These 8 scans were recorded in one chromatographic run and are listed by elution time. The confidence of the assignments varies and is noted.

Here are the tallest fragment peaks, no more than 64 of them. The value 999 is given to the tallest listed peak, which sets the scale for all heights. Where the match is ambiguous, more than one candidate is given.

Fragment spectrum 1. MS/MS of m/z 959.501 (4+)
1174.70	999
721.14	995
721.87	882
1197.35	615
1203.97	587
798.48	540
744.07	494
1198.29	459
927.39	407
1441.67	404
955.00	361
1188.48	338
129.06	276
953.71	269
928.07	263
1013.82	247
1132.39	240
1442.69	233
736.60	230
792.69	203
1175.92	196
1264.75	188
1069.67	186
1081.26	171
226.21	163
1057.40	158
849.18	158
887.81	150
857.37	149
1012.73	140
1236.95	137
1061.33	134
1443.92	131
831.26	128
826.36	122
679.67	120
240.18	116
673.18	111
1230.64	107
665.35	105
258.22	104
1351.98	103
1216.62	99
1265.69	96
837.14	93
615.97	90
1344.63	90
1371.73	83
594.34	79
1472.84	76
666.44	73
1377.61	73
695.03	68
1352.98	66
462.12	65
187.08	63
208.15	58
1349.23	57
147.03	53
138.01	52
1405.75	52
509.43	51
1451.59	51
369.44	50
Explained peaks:
* 129.06 = y1-H2O
* 147.03 = y1
* 208.15 = b2-H2O
* 226.21 = b2
* 258.22 = y2-H2O
* 462.12 = y4
* 594.34 = b6
* 615.97 = b12++
* 665.35 = b7
* 744.07 = b14++
* 792.69 = b15++ or b22-H2O+++
* 798.48 = b22+++
* 826.36 = y23+++
* 849.18 = b16++
* 1012.73 = b19++
* 1057.40 = y29+++
* 1061.33 = y10
* 1069.67 = y20++
* 1081.26 = y30+++
* 1132.39 = y11 or b21-NH3++
* 1174.70 = y22++
* 1197.35 = b22++
* 1203.97 = y34+++
* 1230.64 = b12
* 1236.95 = b23-H2O++
* 1344.63 = y13
* 1351.98 = b25++
* 1441.67 = y14
* 1442.69 = y14 M+1
* 1451.59 = b27++
Rank 1: KPPAAEAPPLEEKKPIPDDQKLPPDAKPSASEGEEK via the M+1 peak, probability 85% / none of these, probability 15%

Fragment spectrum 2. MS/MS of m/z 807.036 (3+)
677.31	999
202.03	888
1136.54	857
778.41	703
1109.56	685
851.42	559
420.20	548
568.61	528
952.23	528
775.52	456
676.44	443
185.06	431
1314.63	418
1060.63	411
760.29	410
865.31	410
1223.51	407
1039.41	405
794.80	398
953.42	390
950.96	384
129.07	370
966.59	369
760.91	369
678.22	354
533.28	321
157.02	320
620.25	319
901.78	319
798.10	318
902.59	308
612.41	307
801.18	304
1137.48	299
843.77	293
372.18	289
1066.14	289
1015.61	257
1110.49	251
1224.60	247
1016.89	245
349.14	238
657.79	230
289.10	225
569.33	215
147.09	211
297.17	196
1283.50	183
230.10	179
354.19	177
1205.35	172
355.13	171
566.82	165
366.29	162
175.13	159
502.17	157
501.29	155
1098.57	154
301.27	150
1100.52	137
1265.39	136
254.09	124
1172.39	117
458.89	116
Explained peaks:
* 157.02 = y1-H2O
* 175.13 = y1
* 185.06 = b2-NH3
* 202.03 = b2
* 289.10 = b3
* 349.14 = y3
* 372.18 = b4-H2O
* 420.20 = y4
* 502.17 = b5-NH3
* 533.28 = y5
* 568.61 = y12++
* 612.41 = y13++
* 620.25 = y6 or b6
* 676.44 = y14++
* 677.31 = y7
* 678.22 = y7 M+1
* 760.29 = y16++
* 778.41 = y8
* 801.18 = precursor-H2O+++
* 843.77 = y17++
* 851.42 = b18-H3PO4++ or y18-H3PO4++
* 865.31 = y9
* 950.96 = y19++
* 966.59 = y20-H3PO4++
* 1015.61 = y20++
* 1016.89 = y21-H3PO4++
* 1039.41 = y11
* 1060.63 = y22-H3PO4++
* 1066.14 = y21++
* 1098.57 = b11-H3PO4
* 1100.52 = y22-H2O++
* 1109.56 = y22++
* 1136.54 = y12
* 1137.48 = y12 M+1
* 1223.51 = y13
* 1224.60 = y13 M+1
* 1283.50 = b12
Rank 1: SNSTETLS[Phospho]PAKSPSSSTGSIASSR, probability 98%

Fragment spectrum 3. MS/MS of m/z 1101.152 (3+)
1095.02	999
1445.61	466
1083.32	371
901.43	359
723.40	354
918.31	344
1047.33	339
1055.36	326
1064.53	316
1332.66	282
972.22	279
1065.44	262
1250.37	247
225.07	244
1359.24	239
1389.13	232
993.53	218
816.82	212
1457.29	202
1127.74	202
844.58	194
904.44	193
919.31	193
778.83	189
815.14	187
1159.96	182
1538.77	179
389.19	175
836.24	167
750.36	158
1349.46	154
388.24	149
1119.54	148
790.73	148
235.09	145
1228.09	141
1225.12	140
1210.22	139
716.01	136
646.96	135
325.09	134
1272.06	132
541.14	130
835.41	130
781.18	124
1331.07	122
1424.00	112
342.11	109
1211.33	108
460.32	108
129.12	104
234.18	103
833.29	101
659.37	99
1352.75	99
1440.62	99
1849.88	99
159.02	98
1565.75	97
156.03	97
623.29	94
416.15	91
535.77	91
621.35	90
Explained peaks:
* 129.12 = y1-H2O
* 159.02 = immonium W
* 225.07 = b2
* 388.24 = b3 or y4-H2O
* 389.19 = y4-NH3
* 621.35 = b10++
* 723.40 = y14++
* 750.36 = b12++
* 778.83 = b13++ or b19+++
* 816.82 = y15++ or b21+++
* 835.41 = b14++ or y8-H2O
* 901.43 = y17++
* 918.31 = b7
* 919.31 = b7 M+1
* 1047.33 = b8
* 1055.36 = y28+++
* 1095.02 = precursor-H2O+++
* 1127.74 = y21++
* 1331.07 = y24++
* 1445.61 = y14
* 1457.29 = y26++
* 1538.77 = y27++
Rank 1: HSYHDYDEPPEEGLWPHDEGGPGRHTSAK via the M+1 peak, probability 90%

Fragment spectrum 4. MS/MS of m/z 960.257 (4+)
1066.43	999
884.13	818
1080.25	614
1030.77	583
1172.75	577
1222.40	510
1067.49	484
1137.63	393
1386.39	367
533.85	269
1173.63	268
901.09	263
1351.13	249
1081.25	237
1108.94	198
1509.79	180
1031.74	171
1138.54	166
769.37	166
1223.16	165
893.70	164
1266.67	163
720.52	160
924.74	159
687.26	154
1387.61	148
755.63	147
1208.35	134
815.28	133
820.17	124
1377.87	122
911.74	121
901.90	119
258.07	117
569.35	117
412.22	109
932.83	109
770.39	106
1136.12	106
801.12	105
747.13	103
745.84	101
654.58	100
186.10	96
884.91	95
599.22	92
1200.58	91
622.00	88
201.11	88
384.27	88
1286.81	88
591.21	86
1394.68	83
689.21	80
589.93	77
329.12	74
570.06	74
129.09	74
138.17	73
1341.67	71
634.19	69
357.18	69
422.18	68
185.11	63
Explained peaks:
* 129.09 = y1-H2O
* 186.10 = y3++
* 357.18 = y6++
* 533.85 = y10++
* 569.35 = y11++
* 599.22 = y5
* 634.19 = y12++
* 654.58 = b18+++
* 755.63 = b14++
* 769.37 = y7
* 770.39 = y7 M+1
* 815.28 = b23+++
* 820.17 = b15++
* 884.13 = b16++
* 901.09 = b25+++
* 924.74 = b26+++
* 1030.77 = b19++
* 1066.43 = y10
* 1067.49 = y10 M+1
* 1080.25 = b20++
* 1108.94 = b21++
* 1137.63 = y11
* 1138.54 = y11 M+1
* 1172.75 = b22++
* 1200.58 = y23++
* 1208.35 = y34+++
* 1222.40 = b23++
* 1266.67 = y12
* 1341.67 = b12
* 1351.13 = b25++
* 1386.39 = b26++
* 1394.68 = y13
* 1509.79 = b14
Rank 1: TNRPLPPPPSQRPAEQPPVVGQVQEAPSIGLNNSHK via the M+1 peak, probability 30% / TNRPLPPPPSQRPAEQPPVVGQ[Deamidated]VQEAPSIGLNNSHK, probability 15% / TNRPLPPPPSQRPAEQ[Deamidated]PPVVGQVQEAPSIGLNNSHK, probability 10% / TN[Deamidated]RPLPPPPSQRPAEQPPVVGQVQEAPSIGLNNSHK, probability 10% / none of these, probability 35%

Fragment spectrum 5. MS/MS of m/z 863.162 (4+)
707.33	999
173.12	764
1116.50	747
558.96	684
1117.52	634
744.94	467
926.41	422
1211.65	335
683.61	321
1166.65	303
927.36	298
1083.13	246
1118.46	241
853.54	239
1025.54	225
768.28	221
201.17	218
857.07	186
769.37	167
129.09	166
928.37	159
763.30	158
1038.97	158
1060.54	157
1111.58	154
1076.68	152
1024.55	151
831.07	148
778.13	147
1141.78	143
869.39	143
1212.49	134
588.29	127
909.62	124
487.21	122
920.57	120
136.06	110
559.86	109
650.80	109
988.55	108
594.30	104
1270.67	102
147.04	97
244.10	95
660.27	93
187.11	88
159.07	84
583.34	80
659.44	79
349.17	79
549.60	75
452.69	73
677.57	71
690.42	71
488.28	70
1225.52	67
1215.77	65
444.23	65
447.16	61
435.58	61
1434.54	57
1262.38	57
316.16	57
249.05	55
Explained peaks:
* 129.09 = y1-H2O
* 147.04 = y1
* 159.07 = a2
* 187.11 = b2
* 244.10 = y2-H2O or y4++
* 447.16 = b4
* 452.69 = y8++
* 487.21 = y4
* 558.96 = y10++
* 583.34 = b10++
* 588.29 = y5
* 594.30 = b5
* 660.27 = b12++
* 683.61 = b18+++
* 707.33 = b19+++
* 744.94 = b20+++
* 853.54 = b7
* 869.39 = y16++
* 920.57 = b16++
* 1024.55 = b18++
* 1116.50 = y10
* 1117.52 = y10 M+1
* 1141.78 = y21++
* 1215.77 = y11
* 1262.38 = b11
Rank 1: GEMEFKMPSKPGEDFEHAALVPDTSKTPQDK via the M+3 peak, probability 98%

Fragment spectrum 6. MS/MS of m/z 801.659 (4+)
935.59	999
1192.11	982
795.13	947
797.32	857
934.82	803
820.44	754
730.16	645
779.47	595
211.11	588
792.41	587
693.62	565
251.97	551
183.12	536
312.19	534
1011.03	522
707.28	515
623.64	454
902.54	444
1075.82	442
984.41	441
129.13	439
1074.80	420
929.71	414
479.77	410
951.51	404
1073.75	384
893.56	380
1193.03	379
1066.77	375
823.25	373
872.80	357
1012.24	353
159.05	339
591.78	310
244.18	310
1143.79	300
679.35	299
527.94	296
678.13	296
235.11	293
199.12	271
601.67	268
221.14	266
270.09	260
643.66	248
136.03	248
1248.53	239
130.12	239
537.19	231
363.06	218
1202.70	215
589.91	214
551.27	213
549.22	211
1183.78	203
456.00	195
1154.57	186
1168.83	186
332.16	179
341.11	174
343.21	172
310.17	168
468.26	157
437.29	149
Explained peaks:
* 129.13 = y1-H2O
* 136.03 = immonium Y
* 235.11 = b2-NH3
* 244.18 = y2
* 251.97 = b2
* 479.77 = y9++
* 527.94 = b10++
* 537.19 = b5
* 591.78 = b11++
* 601.67 = y11++
* 679.35 = a7
* 707.28 = b7
* 730.16 = b13++
* 779.47 = b14++
* 820.44 = b8
* 823.25 = y15++
* 872.80 = y16++
* 929.71 = y17++
* 1011.03 = y18++
* 1073.75 = y10
* 1074.80 = y19++
* 1143.79 = y20++
* 1154.57 = a11
* 1192.11 = y21++
* 1202.70 = y11
* 1248.53 = y22++
Rank 1: HNGIDGLIPHQYIVVQDTEDGVVERSSPK via the M+1 peak, probability 99%

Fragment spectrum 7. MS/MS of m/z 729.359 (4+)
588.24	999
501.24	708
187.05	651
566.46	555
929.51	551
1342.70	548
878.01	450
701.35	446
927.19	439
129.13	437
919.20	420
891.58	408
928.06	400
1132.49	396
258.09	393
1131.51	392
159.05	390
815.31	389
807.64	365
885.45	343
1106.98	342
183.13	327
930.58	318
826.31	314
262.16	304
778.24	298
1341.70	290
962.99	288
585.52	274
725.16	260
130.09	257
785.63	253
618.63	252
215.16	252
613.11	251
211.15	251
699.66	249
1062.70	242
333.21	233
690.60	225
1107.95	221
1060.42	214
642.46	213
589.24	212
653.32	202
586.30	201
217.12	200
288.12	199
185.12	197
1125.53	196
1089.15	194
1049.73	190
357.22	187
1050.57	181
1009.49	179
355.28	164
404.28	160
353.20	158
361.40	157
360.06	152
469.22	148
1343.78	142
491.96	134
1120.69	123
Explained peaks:
* 129.13 = y1-H2O
* 159.05 = immonium W
* 262.16 = b2
* 333.21 = y2
* 360.06 = b3-NH3
* 404.28 = y3
* 491.96 = b4
* 501.24 = y4
* 588.24 = y5
* 589.24 = y5 M+1
* 618.63 = b16+++
* 701.35 = y6
* 815.31 = y7
* 878.01 = b15++
* 891.58 = y15++
* 927.19 = b16++
* 929.51 = y8
* 930.58 = y8 M+1
* 1060.42 = y9
* 1106.98 = b19++
* 1125.53 = y19++
* 1132.49 = b10
Rank 1: M[Oxidation]NDDATQQLVHRTEVVMNNLSPAWK via the M+1 peak, probability 99%

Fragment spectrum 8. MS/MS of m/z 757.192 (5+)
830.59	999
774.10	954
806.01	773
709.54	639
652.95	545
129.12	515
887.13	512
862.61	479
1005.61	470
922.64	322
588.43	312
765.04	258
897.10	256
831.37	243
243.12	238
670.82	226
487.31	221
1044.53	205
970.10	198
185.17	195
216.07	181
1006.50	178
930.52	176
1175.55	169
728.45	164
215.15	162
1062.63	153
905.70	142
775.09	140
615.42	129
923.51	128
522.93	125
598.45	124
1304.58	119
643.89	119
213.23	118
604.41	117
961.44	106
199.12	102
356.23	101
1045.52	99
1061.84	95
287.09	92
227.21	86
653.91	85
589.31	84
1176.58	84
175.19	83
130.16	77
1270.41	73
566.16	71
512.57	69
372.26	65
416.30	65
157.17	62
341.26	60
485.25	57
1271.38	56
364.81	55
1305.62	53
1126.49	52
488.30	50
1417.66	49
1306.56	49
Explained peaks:
* 157.17 = y1-H2O
* 175.19 = y1
* 185.17 = a2
* 213.23 = b2
* 341.26 = b3
* 364.81 = y6++
* 416.30 = y3
* 487.31 = y4
* 488.30 = y4 M+1
* 522.93 = y9++
* 588.43 = y10++
* 604.41 = b17+++
* 615.42 = y5
* 652.95 = y11++
* 670.82 = b19+++
* 709.54 = y12++
* 728.45 = y6
* 774.10 = y13++
* 806.01 = b15++
* 830.59 = y14++
* 862.61 = b16++
* 887.13 = y15++
* 897.10 = b17-H2O++
* 922.64 = y16++
* 930.52 = y8
* 961.44 = b18-NH3++ or b18-H2O++
* 970.10 = b18++
* 1005.61 = b19++
* 1044.53 = y9
* 1045.52 = y9 M+1
* 1061.84 = b20++
* 1175.55 = y10
* 1176.58 = y10 M+1
* 1304.58 = y11
* 1305.62 = y11 M+1
Rank 1: IVKPN[Ammonia-loss]GEKPDEFESGISQALLELEMNSDLKAQLR, probability 55% / none of these, probability 45%

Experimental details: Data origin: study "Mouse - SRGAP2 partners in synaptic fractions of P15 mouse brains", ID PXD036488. Sample source (organism): Mus musculus. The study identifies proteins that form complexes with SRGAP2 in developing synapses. Experimental condition: strain: Swiss; material: brain synaptic membrane fraction; time: postnatal day 15; extract: co-immunoprecipitation, on-bead tryptic digest. Digestion protease: trypsin. Spectra were acquired by HCD fragmentation; the instrument was Orbitrap Fusion. Fragment m/z values are accurate only to about 0.5.